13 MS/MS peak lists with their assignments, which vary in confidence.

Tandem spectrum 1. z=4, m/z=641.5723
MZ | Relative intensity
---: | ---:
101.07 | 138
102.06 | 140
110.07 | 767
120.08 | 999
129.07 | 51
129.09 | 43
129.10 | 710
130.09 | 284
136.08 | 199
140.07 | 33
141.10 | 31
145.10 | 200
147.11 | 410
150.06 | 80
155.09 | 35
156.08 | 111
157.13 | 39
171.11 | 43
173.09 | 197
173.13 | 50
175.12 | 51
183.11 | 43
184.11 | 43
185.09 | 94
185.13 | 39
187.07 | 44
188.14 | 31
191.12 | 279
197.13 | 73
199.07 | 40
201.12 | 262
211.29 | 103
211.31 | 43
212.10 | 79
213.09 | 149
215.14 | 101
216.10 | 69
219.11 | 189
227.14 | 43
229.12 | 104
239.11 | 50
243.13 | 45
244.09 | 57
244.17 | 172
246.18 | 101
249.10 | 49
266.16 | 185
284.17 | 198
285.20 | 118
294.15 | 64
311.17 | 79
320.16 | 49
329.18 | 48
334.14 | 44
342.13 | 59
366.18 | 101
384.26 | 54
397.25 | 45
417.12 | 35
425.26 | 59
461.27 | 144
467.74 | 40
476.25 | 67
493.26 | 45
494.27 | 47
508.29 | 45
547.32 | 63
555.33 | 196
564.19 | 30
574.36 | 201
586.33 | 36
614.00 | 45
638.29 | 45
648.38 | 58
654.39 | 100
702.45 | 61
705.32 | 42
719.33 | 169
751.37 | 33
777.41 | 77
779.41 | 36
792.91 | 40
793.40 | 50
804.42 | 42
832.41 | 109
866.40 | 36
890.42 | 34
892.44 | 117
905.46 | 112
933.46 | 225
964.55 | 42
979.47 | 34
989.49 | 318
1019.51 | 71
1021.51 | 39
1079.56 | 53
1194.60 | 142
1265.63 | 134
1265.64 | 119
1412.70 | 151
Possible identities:
* VEHKENELTAFADDDFKLSQVK	confident
Elemental formula: C113H175N29O39; Calculated mass: 2562.2602 Da; Matched intensity: 48%; Backbone bonds with an ion: 16 of 21; Organism: Cupriavidus necator
Annotation:
  101.07 immonium Q
  102.06 immonium E
  110.07 immonium H
  120.08 immonium F
  129.10 y1-H2O
  130.09 y1-NH3
  147.11 y1
  201.12 a2
  229.12 b2
  246.18 y2
  311.17 internal LSQ-H2O
  320.16 internal TAF
  329.18 internal LSQ
  334.14 internal FAD
  366.18 b3
  417.12 internal ADDD
  425.26 y7^2+
  461.27 y4
  494.27 b4
  574.36 y5
  702.45 y6
  792.91 y14^2+
  866.40 b7
  905.46 y16-NH3^2+
  964.55 y8
  979.47 b8
  1079.56 y9
  1194.60 y10
  1265.64 y11
  1412.70 y12

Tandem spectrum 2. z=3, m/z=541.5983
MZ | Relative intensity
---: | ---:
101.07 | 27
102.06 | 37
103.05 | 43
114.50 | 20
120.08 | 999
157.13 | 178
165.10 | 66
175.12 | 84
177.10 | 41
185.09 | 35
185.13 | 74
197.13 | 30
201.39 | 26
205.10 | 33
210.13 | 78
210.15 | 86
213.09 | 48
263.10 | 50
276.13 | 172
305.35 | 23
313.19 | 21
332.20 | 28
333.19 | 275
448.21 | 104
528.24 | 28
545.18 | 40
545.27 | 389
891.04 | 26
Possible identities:
* AIFQLEGGFDPDTGR	fairly confident
Elemental formula: C72H107N19O24; Calculated mass: 1621.7736 Da; Matched intensity: 85%; Backbone bonds with an ion: 6 of 14; Organism: Cupriavidus necator
Annotation:
  101.07 immonium Q
  102.06 immonium E
  120.08 immonium F
  157.13 a2
  175.12 y1
  177.10 internal GF-CO
  185.09 internal DP-CO
  185.13 b2
  205.10 internal GF
  213.09 internal DP
  263.10 internal FD
  276.13 internal FQ
  332.20 b3
  333.19 y3
  448.21 y4
  528.24 y5-NH3
  545.27 y5

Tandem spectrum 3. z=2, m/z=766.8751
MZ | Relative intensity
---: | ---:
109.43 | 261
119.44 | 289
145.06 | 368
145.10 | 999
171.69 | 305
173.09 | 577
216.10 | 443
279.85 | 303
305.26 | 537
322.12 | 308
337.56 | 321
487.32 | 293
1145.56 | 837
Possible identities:
* TASGAPSTDEEVLQK	tentative
Annotation:
  145.06 internal SG
  145.10 a2
  173.09 b2
  216.10 internal ASG
  487.32 y4
  1145.56 y10

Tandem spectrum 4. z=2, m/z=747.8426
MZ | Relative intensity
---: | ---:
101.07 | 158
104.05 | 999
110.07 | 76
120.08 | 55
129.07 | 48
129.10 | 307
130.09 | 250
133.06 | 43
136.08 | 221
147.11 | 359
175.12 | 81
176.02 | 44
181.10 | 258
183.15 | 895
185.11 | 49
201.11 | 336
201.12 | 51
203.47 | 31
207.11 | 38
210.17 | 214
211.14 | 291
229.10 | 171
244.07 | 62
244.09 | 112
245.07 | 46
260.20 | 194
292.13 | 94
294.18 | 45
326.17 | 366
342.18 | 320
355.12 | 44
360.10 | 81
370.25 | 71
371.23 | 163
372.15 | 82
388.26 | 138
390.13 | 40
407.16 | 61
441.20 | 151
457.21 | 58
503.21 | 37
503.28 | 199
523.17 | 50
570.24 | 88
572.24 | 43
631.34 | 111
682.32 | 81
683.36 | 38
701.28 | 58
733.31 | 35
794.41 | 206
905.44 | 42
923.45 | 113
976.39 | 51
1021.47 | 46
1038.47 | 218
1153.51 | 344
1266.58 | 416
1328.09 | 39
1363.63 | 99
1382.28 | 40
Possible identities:
* MPLDDEYQDQLK	confident
Elemental formula: C64H99N15O24S; Calculated mass: 1493.6708 Da; Matched intensity: 85%; Backbone bonds with an ion: 11 of 11; Organism: Cupriavidus necator
Annotation:
  101.07 immonium Q
  104.05 immonium M
  129.10 y1-H2O
  130.09 y1-NH3
  136.08 immonium Y
  147.11 y1
  183.15 internal PL-CO
  201.11 a2
  211.14 internal PL
  229.10 b2
  244.09 internal QD
  245.07 internal DE
  260.20 y2
  292.13 internal YQ
  326.17 internal PLD
  342.18 b3
  360.10 internal DDE
  370.25 y3-H2O
  371.23 y3-NH3
  372.15 internal QDQ
  388.26 y3
  407.16 internal YQD
  441.20 internal PLDD
  457.21 b4
  503.28 y4
  523.17 internal DDEY
  570.24 internal PLDDE
  572.24 b5
  631.34 y5
  682.32 y11^2+
  701.28 b6
  794.41 y6
  905.44 y7-H2O
  923.45 y7
  1038.47 y8
  1153.51 y9
  1266.58 y10
  1363.63 y11

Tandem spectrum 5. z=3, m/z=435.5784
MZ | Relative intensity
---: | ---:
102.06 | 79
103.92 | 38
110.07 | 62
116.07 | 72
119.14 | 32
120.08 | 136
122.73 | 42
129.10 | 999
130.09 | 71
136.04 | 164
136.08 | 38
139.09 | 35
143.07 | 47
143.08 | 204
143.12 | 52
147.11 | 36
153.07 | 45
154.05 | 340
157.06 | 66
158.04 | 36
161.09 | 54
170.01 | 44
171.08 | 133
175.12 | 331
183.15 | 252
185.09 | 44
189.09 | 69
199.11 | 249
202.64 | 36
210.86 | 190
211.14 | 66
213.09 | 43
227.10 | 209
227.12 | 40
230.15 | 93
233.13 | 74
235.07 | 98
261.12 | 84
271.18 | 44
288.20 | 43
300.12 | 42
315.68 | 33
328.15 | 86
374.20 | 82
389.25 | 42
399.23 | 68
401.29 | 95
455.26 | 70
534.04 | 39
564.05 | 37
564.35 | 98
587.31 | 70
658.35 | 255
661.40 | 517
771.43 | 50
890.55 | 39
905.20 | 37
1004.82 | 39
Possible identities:
* PETSTKPYLIR	confident
Elemental formula: C59H97N15O18; Calculated mass: 1303.7136 Da; Matched intensity: 29%; Backbone bonds with an ion: 8 of 10; Organism: Cupriavidus necator
Annotation:
  102.06 immonium E
  136.08 immonium Y
  175.12 y1
  199.11 a2
  227.10 b2
  271.18 y2-NH3
  288.20 y2
  328.15 b3
  374.20 internal PYL
  401.29 y3
  564.35 y4
  661.40 y5
  890.55 y7

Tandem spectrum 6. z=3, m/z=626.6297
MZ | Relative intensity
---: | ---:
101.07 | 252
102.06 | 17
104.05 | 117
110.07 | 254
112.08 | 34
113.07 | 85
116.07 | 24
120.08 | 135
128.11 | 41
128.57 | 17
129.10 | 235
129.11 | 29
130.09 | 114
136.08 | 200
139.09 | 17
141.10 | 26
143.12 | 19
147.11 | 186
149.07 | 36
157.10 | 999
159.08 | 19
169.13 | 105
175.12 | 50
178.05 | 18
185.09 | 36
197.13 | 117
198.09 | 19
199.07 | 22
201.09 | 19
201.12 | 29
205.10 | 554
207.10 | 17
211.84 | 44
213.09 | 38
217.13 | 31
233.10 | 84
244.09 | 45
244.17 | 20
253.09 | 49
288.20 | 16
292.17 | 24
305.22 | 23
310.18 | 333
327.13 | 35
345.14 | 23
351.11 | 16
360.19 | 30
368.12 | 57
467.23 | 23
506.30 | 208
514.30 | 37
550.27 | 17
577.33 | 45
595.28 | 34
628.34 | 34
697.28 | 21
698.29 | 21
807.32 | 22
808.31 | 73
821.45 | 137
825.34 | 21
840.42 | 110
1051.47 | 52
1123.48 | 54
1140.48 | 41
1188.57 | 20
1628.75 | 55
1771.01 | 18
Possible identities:
* TMQDTLHDDPFAPVYK	fairly confident
Elemental formula: C84H124N20O27S; Calculated mass: 1876.8665 Da; Matched intensity: 61%; Backbone bonds with an ion: 7 of 15; Organism: Cupriavidus necator
Annotation:
  101.07 immonium Q
  104.05 immonium M
  110.07 immonium H
  120.08 immonium F
  129.10 y1-H2O
  130.09 y1-NH3
  136.08 immonium Y
  147.11 y1
  169.13 internal PV-CO
  185.09 internal DP-CO
  197.13 internal PV
  205.10 a2
  213.09 internal DP
  233.10 b2
  244.09 internal QD
  253.09 internal HD
  292.17 y2-H2O
  310.18 y2
  327.13 internal QDT-H2O
  345.14 internal QDT
  360.19 internal PVY
  368.12 internal HDD
  467.23 internal DTLH
  506.30 y4
  577.33 y5
  821.45 y7
  1188.57 y10
  1628.75 y14-NH3

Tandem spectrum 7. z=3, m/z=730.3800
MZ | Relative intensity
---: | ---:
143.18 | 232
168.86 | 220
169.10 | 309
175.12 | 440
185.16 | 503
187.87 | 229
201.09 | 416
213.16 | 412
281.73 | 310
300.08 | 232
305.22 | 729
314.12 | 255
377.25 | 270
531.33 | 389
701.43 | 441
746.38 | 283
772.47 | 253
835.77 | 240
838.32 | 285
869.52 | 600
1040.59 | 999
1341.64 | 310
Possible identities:
* EAMEYDVVIVGGGPAGLATAIR	fairly confident
Elemental formula: C96H157N25O31S; Calculated mass: 2188.1198 Da; Matched intensity: 63%; Backbone bonds with an ion: 8 of 21; Organism: Cupriavidus necator
Annotation:
  169.10 internal PA
  175.12 y1
  185.16 internal VI-CO
  201.09 b2
  213.16 internal VI
  314.12 b3-H2O
  531.33 y5
  701.43 y7
  772.47 y8
  838.32 b7
  869.52 y9
  1040.59 y12

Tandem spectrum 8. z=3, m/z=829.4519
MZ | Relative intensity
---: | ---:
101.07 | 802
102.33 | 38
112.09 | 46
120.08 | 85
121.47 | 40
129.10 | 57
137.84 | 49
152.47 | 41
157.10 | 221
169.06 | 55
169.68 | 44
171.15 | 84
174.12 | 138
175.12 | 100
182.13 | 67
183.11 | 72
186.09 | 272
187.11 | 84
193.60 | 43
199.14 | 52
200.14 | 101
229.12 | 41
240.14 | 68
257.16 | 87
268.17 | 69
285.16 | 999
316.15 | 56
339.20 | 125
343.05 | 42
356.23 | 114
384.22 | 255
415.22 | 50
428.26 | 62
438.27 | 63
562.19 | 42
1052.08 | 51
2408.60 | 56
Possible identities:
* VGQVVSVELIEFPDRYVQPVGR	tentative
Annotation:
  101.07 immonium Q
  112.09 immonium R-NH3
  120.08 immonium F
  129.10 a2
  157.10 b2
  171.15 internal VV-CO
  175.12 y1
  186.09 internal GQ
  187.11 internal VS
  199.14 internal VV
  229.12 internal VE
  257.16 a3
  285.16 b3
  316.15 internal SVE
  356.23 a4
  384.22 b4
  428.26 y4
  1052.08 y18^2+

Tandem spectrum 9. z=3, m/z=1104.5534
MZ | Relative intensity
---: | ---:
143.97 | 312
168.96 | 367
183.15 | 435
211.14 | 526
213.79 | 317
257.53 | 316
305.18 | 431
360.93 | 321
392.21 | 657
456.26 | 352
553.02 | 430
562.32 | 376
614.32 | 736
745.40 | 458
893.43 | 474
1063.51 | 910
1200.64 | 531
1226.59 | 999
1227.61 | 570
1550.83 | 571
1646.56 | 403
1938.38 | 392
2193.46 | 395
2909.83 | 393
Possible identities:
* RAVEGTPFASLAEQM(+15.99)TGPLIYGISEDAVSSAK	fairly confident
Elemental formula: C144H231N37O50S; Calculated mass: 3310.6391 Da; Matched intensity: 60%; Backbone bonds with an ion: 10 of 31; Organism: Cupriavidus necator
Annotation:
  183.15 internal PL-CO
  211.14 internal PL
  305.18 y3
  392.21 y4
  456.26 b4
  562.32 y6
  614.32 b6
  893.43 y9
  1063.51 y11
  1200.64 b12
  1226.59 y12
  1227.61 y24^2+

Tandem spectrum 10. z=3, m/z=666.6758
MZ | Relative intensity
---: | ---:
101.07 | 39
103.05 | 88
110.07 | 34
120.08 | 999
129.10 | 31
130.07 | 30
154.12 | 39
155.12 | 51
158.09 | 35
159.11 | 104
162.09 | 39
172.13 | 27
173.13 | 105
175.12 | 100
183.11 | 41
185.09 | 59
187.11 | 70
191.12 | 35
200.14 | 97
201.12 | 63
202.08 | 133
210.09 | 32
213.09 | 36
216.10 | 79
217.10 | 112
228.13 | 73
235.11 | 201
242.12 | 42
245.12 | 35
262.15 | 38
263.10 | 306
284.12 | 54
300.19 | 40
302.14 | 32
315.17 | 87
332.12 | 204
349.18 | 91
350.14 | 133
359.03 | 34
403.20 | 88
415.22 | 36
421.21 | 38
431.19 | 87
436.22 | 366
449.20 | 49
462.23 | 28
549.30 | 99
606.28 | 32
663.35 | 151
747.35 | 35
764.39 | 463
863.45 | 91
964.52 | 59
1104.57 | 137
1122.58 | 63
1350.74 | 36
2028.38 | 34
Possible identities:
* FDSVISNLGTTVTNLSSSR	confident
Elemental formula: C84H140N24O32; Calculated mass: 1997.0065 Da; Matched intensity: 83%; Backbone bonds with an ion: 13 of 18; Organism: Cupriavidus necator
Annotation:
  120.08 immonium F
  158.09 y1-NH3
  159.11 internal SV-CO
  173.13 internal IS-CO
  175.12 y1
  183.11 internal IS-H2O
  187.11 internal SV
  200.14 internal NL-CO
  201.12 internal IS
  202.08 internal SN
  216.10 internal TN
  228.13 internal NL
  235.11 a2
  245.12 y2-NH3
  262.15 y2
  263.10 b2
  284.12 internal DSV-H2O
  300.19 internal SVI
  302.14 internal DSV
  315.17 internal ISN
  332.12 b3-H2O
  349.18 y3
  350.14 b3
  415.22 internal DSVI
  421.21 a4
  431.19 b4-H2O
  436.22 y4
  449.20 b4
  549.30 y5
  663.35 y6
  764.39 y7
  863.45 y8
  964.52 y9
  1104.57 y11-H2O
  1122.58 y11

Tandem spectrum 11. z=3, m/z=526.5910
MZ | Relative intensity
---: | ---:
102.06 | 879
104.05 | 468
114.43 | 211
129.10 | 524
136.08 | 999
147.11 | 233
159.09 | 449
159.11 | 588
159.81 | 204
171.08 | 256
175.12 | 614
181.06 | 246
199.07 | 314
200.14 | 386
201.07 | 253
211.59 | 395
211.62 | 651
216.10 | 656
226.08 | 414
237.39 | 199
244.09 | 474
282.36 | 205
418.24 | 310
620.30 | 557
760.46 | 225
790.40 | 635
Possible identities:
* NEMSVNIGISDKDR	fairly confident
Elemental formula: C63H108N20O25S; Calculated mass: 1576.7515 Da; Matched intensity: 44%; Backbone bonds with an ion: 5 of 13; Organism: Cupriavidus necator
Annotation:
  102.06 immonium E
  104.05 immonium M
  175.12 y1
  216.10 a2
  226.08 b2-H2O
  244.09 b2
  418.24 y3
  620.30 y5
  790.40 y7

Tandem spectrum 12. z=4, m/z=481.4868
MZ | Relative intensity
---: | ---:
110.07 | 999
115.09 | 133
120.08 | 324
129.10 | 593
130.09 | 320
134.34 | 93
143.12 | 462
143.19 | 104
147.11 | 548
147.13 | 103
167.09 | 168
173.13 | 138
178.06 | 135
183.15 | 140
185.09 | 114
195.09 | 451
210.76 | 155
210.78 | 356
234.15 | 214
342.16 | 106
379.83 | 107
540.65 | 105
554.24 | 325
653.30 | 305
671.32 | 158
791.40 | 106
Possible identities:
* GHFETVIPDHEELNASK	fairly confident
Elemental formula: C84H127N23O29; Calculated mass: 1921.9170 Da; Matched intensity: 68%; Backbone bonds with an ion: 5 of 16; Organism: Cupriavidus necator
Annotation:
  110.07 immonium H
  120.08 immonium F
  129.10 y1-H2O
  130.09 y1-NH3
  147.11 y1
  167.09 a2
  195.09 b2
  234.15 y2
  342.16 b3
  554.24 b5-H2O
  653.30 b6-H2O
  671.32 b6
  791.40 y14^2+

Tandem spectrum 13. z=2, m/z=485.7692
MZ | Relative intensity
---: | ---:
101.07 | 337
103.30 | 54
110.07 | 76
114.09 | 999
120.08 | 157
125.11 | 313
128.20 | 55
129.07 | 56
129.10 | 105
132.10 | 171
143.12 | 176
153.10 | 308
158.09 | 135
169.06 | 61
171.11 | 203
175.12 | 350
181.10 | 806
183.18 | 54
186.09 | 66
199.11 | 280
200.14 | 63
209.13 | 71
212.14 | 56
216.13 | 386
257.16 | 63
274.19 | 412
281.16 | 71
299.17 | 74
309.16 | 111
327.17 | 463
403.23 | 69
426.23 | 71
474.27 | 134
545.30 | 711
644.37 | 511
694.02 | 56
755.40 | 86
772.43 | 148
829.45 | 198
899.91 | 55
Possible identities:
* TPAGVAGELR	confident
Elemental formula: C41H71N13O14; Calculated mass: 969.5243 Da; Matched intensity: 52%; Backbone bonds with an ion: 5 of 9; Organism: Cupriavidus necator
Annotation:
  101.07 internal AG-CO
  129.07 internal AG
  158.09 y1-NH3
  171.11 a2
  175.12 y1
  181.10 b2-H2O
  199.11 b2
  299.17 a4
  309.16 b4-H2O
  327.17 b4
  426.23 b5
  474.27 y4
  545.30 y5
  644.37 y6
  755.40 y8-NH3
  772.43 y8

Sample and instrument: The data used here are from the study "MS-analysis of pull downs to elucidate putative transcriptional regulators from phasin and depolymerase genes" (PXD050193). Organism(s): Cupriavidus necator H16. Cleavage enzyme: trypsin. Tandem mass spectra were obtained on Q Exactive HF. Charge deconvolution was applied to those fragments whose charge was readable.